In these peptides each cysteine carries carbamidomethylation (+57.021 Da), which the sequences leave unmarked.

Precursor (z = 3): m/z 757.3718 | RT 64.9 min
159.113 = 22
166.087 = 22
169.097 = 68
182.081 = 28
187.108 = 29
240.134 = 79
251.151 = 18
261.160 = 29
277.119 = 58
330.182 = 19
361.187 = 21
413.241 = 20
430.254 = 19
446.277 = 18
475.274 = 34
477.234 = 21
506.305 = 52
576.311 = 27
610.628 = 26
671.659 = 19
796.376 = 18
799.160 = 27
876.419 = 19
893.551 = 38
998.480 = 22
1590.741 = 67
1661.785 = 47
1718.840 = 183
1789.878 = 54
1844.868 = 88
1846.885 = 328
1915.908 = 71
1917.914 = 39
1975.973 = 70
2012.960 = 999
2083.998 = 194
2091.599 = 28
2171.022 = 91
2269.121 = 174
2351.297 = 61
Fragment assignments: y1 +F = 166.09, y16 = 1844.87, y17 +A = 1915.91, y18 +P = 2012.96, y18+++ = 671.66, y19 +A = 2084.00, y20 +S = 2171.02, b2 +VS = 187.11, b19 = 1975.97, y2-H2O = 277.12, y7-NH3 = 998.48, b2-H2O = 169.10, b3-H2O = 240.13, a2 = 159.11
Candidate: VSAPAGGKASWGADRSYWKEF (90%)
Modified residues: none
Calculated mass: 2269.0916 Da
Precursor mass error: +0.9 ppm
Intensity explained: 56%
Bond coverage: 7 of 20
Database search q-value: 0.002
Source protein: Semaphorin-4B (SEMA4B, Q9NPR2)
Residues the ladder does not order: G6-K19

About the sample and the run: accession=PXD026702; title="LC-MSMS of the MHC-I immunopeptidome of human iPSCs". The specimen is from Homo sapiens. Cell pellets lysed in detergent buffer, MHC-I complexes immunoprecipitated with W6/32 beads, acid-eluted, peptides desalted on C18 stage tips; nanoLC C18 (56 or 106 min gradient) on Q Exactive HF, positive mode, top-20 DDA. No digest: the peptides were measured without adding a protease. The instrument used was Q Exactive HF.